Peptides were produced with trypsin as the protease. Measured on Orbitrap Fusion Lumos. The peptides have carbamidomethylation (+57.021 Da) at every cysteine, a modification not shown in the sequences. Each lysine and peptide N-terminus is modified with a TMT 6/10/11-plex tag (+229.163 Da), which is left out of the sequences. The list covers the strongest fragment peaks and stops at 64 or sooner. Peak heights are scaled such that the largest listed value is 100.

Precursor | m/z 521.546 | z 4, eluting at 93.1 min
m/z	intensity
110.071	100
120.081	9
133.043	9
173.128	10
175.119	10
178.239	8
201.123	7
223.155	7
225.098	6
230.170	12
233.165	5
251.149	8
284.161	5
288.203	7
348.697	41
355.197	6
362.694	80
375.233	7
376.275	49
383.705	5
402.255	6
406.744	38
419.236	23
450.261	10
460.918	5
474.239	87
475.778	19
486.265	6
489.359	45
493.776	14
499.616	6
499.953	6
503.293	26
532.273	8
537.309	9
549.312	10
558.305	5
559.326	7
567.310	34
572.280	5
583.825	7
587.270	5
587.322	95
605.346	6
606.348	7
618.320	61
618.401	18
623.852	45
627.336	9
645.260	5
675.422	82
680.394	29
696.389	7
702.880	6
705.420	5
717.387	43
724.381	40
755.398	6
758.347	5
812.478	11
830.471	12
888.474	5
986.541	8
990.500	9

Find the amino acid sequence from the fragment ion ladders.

Precursor at m/z 521.546 and 4+, hence neutral mass 2082.155 Da.

y ladder (C-terminus first), start = water + proton (19.018):
y1 376.275: +357.257 = K(+229.16)
y2 489.359: +113.084 = L/I
y3 618.401: +129.042 = E
y4 675.422: +57.021 = G
y5 812.478: +137.056 = H
y7 986.541: +174.063 = tentatively S + S
MH+ minus the last y ion: 1096.62 = a gap of unknown composition

Reading the b ions from the N-terminus, with a proton (1.007) as the start:
b2 474.239: +473.232 = a gap that may be D + E, or M(+15.99) + P, after taking off the terminal +229.16 (this step gives no order)
b3 587.322: +113.083 = L/I
b4 724.381: +137.059 = H

Across the two ladders, b 724.381 to the complement of y 986.541: 373.25 = a gap of unknown composition

Combined: [gap 473.232]LH[gap 373.25][gap 174.063]HGELK. These steps give only the mass of each gap. L stands for leucine or isoleucine, which have the same mass.

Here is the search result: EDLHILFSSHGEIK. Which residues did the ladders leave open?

473.232 = [+229.1629]-ED (calculated 473.232)
373.25 = ILF (calculated 373.237)
174.063 = SS (calculated 174.064)
Its calculated mass is 2082.152 Da, and the precursor gives 2082.155.

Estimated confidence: high
Fragment assignments: 376.275 y_1, 489.359 y_2, 618.401 y_3, 675.422 y_4, 812.478 y_5, 406.744 y_5 2+, 450.261 y_6 2+, 986.541 y_7, 493.776 y_7 2+, 567.310 y_8 2+, 623.852 y_9 2+, 680.394 y_10 2+, 499.616 y_11 3+, 537.309 y_12 3+, 474.239 b_2, 587.322 b_3, 724.381 b_4, 362.694 b_4 2+, 419.236 b_5 2+, 475.778 b_6 2+, 549.312 b_7 2+, 532.273 b_12 3+, 558.305 y_8-H2O 2+, 583.825 b_8-H2O 2+, 627.336 b_9-H2O 2+, 559.326 a_3, 696.389 a_4, 223.155 LH-CO internal, 225.098 SH internal, 251.149 LH internal, 110.071 Imm-H, 120.081 Imm-F, 230.170 whole tag, 499.953 y_11 3+ 13C